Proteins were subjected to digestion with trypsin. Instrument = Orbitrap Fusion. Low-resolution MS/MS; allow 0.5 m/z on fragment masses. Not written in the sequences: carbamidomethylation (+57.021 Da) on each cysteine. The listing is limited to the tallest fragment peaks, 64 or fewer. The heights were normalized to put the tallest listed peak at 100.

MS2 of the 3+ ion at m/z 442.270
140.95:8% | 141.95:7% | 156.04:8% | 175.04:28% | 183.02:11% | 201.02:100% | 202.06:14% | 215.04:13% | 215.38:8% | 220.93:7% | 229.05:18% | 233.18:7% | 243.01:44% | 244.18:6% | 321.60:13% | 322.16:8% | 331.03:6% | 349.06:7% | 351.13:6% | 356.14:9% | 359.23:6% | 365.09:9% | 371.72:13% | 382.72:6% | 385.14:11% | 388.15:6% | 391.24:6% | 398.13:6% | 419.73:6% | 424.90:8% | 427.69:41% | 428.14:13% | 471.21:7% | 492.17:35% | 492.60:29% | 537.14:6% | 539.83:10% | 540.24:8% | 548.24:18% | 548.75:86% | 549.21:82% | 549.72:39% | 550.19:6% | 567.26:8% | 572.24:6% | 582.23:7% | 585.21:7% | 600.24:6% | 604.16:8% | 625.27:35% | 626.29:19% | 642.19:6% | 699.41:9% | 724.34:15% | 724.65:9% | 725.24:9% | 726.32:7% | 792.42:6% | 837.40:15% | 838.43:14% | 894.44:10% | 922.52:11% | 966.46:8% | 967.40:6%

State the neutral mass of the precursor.
Mass (neutral) 1323.788 Da, computed as (m/z − 1.00728) × 3.

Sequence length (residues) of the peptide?
Its length is 11 residues.

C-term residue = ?
R, arginine.

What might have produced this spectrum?
DILELVTRPLR, 0.99

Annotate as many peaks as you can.
201.02 is a2, 548.75 is y9++, 427.69 is y7++, 492.17 is y8++, 175.04 is y1, 229.05 is b2, 215.04 is y5+++, 321.60 is y5++, 371.72 is y6++, 385.14 is y3, 922.52 is b8-H2O, 539.83 is y9-H2O++, 471.21 is b4, 642.19 is y5

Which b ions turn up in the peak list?
b2 and b4.

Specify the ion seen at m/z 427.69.
The ion at m/z 427.69 is y7++, corresponding to the last 7 residues (LVTRPLR), charge 2+.